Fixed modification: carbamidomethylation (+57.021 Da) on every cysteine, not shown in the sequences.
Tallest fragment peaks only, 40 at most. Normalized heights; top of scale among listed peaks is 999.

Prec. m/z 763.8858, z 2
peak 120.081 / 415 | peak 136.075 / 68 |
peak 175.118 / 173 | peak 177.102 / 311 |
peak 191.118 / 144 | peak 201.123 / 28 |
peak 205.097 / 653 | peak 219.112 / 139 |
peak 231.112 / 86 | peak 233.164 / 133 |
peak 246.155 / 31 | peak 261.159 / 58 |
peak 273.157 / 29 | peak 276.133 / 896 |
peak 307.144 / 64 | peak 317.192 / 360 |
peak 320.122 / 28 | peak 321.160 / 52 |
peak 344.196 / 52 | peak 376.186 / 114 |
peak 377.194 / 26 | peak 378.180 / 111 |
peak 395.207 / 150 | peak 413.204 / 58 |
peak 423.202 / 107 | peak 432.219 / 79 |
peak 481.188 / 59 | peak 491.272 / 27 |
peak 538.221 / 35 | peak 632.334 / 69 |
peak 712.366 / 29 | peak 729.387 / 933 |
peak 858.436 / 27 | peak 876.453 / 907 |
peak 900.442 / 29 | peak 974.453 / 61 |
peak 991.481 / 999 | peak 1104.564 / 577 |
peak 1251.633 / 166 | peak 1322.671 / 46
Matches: {"GFAFIDFPTVDAAR": "99%"}
Modifications: none; Error: +0.3 ppm; Matched intensity: 92%; Cleavages seen: 11 of 13; Order not fixed by the main ion series: G1-F2, T9-V10
Assigned peaks: {"120.081": "Imm-F", "175.118": "y1", "177.102": "a2", "191.118": "int. FA-28", "201.123": "int. TV", "205.097": "b2", "219.112": "int. FA", "233.164": "int. FI-28", "246.155": "y2", "261.159": "int. FI", "276.133": "b3", "317.192": "y3", "376.186": "int. FID", "395.207": "a4", "413.204": "int. PTVD", "423.202": "b4", "432.219": "y4", "632.334": "y6", "712.366": "y7-17", "729.387": "y7", "858.436": "y8-18", "876.453": "y8", "974.453": "y9-17", "991.481": "y9", "1104.564": "y10", "1251.633": "y11", "1322.671": "y12"}

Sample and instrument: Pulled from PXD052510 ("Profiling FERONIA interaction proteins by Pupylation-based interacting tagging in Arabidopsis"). Organism: Arabidopsis thaliana. Experimental condition: strain: Col-0; extract: anti-FLAG immunoprecipitation of pupylated proteins. Digestion protease: trypsin. Mass spectrometer: Orbitrap Fusion Lumos. Fragmentation method: HCD.